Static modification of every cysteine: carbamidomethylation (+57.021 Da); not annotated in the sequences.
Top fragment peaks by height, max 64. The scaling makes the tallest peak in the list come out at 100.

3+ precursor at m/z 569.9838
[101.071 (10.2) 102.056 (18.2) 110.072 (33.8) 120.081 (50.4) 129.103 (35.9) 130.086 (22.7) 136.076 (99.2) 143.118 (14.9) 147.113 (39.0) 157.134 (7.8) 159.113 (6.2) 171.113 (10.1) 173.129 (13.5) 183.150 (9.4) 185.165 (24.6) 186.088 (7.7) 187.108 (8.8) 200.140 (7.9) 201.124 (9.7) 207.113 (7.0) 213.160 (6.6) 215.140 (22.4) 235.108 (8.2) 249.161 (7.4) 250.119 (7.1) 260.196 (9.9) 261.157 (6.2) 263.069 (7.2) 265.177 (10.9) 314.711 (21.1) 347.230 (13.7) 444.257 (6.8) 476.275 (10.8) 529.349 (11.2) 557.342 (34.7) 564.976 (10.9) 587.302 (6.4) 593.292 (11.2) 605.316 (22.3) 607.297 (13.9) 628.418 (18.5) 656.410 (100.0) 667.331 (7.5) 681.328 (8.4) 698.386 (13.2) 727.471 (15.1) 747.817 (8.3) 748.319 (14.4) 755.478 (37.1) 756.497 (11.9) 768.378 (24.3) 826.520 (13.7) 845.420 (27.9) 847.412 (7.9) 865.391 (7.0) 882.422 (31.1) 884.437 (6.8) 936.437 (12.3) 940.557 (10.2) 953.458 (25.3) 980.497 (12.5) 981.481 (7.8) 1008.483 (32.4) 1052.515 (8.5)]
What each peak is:
- y1 +K, 147.113
- y2 +I, 260.196
- y3 +S, 347.230
- y4 +E, 476.275
- y5 +E, 605.316
- y6 +Y, 768.378
- y7 +N, 882.422
- y8 +A, 953.458
- b2 +SL, 201.124
- b4 +RS, 444.257
- b5 +I, 557.342
- b6 +V, 656.410
- b7 +V, 755.478
- b8 +A, 826.520
- b9 +N, 940.557
- y1-18, 129.103
- y1-17, 130.086
- y5-18, 587.302
- y7-17, 865.391
- y8-17, 936.437
- a2, 173.129
- a5, 529.349
- a6, 628.418
- int. VA-28, 143.118
- int. VA, 171.113
- int. IV-28, 185.165
- int. AN, 186.088
- int. IV, 213.160
- Imm-E, 102.056
- Imm-Y, 136.076
Candidate peptides:
1. SLRSIVVANYEESIK: near certain, 99%
Elemental formula: C75H126N20O25
Theoretical neutral mass: 1706.9203 Da
Precursor mass error: +5.4 ppm
Cleavages seen: 12 of 14
From protein: 4-hydroxyphenylpyruvate dioxygenase (HPD, P32754)
Residues: 223-237

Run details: Sample from Homo sapiens. Sample details: method: Q Exactive, LC-MS/MS. Dissociation method: HCD.